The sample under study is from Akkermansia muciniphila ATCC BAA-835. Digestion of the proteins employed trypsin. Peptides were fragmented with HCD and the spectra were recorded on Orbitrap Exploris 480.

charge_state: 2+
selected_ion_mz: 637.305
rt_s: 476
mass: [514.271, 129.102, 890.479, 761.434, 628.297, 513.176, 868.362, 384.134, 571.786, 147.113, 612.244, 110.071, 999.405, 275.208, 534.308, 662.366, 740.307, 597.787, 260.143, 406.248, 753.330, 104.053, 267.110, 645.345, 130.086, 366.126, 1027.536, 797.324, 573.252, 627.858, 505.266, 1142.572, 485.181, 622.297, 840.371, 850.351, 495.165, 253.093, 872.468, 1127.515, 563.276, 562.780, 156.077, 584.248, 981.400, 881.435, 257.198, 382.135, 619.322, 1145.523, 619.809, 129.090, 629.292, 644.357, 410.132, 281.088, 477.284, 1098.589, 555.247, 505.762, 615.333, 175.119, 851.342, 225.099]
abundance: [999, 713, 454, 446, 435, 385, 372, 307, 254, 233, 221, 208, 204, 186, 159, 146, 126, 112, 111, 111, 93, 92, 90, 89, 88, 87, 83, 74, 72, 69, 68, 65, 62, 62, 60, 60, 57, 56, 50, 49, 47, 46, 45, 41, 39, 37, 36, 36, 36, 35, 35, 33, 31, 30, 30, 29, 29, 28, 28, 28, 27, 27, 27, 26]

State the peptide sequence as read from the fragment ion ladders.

Precursor m/z = 637.305, charge = 2+, neutral mass = 1272.595 Da.

y fragments, read from the C-terminus, starting with one water and one proton (19.018):
y1 147.113: +128.095 = K
y2 275.208: +128.095 = K
y3 406.248: +131.040 = M
y4 477.284: +71.036 = A
y5 534.308: +57.024 = G
y6 662.366: +128.058 = Q
y7 761.434: +99.068 = V
y8 890.479: +129.045 = E
y9 1027.536: +137.057 = H
y10 1142.572: +115.036 = D
From the final y ion to the whole peptide (MH+): 131.03 = M

For the b series, read from the N-terminus and start from a proton (1.007):
b? 384.134: +383.127 = a stretch that the mass alone does not identify
b? 513.176: +129.042 = E
b? 612.244: +99.068 = V
b? 740.307: +128.063 = Q
b? 797.324: +57.017 = G
b? 868.362: +71.038 = A
b? 999.405: +131.043 = M
Gap between the last b ion and the whole peptide (MH+, less water): 256.19 = possibly K + K

It matches MDHEVQGAMKK, which is 1272.595 Da by calculation.

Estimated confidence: 0.99
Annotated peaks:
104.053: Imm-M
110.071: Imm-H
129.102: y1-H2O
130.086: y1-NH3
147.113: y1
225.099: int(DH-CO)
253.093: int(DH)
257.198: y2-H2O
260.143: int(MK)
267.110: int(HE)
275.208: y2
366.126: b3-H2O
382.135: int(DHE)
384.134: b3
406.248: y3
477.284: y4
485.181: a4
495.165: b4-H2O
505.266: y9-H2O++
505.762: y9-NH3++
513.176: b4
514.271: y9++
534.308: y5
555.247: b10-H2O++
562.780: y10-H2O++
563.276: y10-NH3++
571.786: y10++
584.248: a5
612.244: b5
628.297: prec-H2O++
645.345: y6-NH3
662.366: y6
740.307: b6
761.434: y7
797.324: b7
840.371: a8
850.351: b8-H2O
851.342: b8-NH3
868.362: b8
872.468: y8-H2O
890.479: y8
981.400: b9-H2O
999.405: b9
1027.536: y9
1142.572: y10